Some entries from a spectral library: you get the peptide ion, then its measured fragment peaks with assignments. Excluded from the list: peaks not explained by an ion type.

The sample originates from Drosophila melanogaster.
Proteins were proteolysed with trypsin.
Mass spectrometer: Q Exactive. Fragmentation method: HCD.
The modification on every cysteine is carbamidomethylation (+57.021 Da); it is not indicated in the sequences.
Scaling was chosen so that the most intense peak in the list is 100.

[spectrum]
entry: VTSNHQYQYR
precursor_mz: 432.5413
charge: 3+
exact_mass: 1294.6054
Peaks
    110.072: 100 = imm H
    175.119: 45 = y1+
    629.305: 43 = y4+
    757.360: 38 = y5+
    136.076: 35 = imm Y
    173.129: 24 = a2+
    158.092: 18 = y1-NH3+
    338.182: 17 = y2+
    101.071: 16 = imm Q
    201.124: 16 = b2+
    894.405: 15 = y6+
    112.087: 13 = imm R-NH3
    447.711: 11 = y6++
Conf.: very strong, 99%

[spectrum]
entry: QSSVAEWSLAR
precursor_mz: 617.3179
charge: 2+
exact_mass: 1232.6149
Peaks
    175.120: 100 = y1+
    832.434: 58 = y7+
    632.356: 45 = y5+
    761.392: 33 = y6+
    1018.539: 31 = y9+
    101.072: 31 = a1+
    198.088: 27 = b2-H2O+
    102.055: 26 = imm E
    446.273: 24 = y4+
    285.120: 20 = b3-H2O+
    158.093: 19 = y1-NH3+
    216.098: 19 = b2+
    159.092: 16 = imm W
    931.492: 16 = y8+
    385.171: 14 = b4-NH3+
    229.129: 13 = y2-NH3+
    199.072: 11 = b2-NH3+
Conf.: very strong, 99%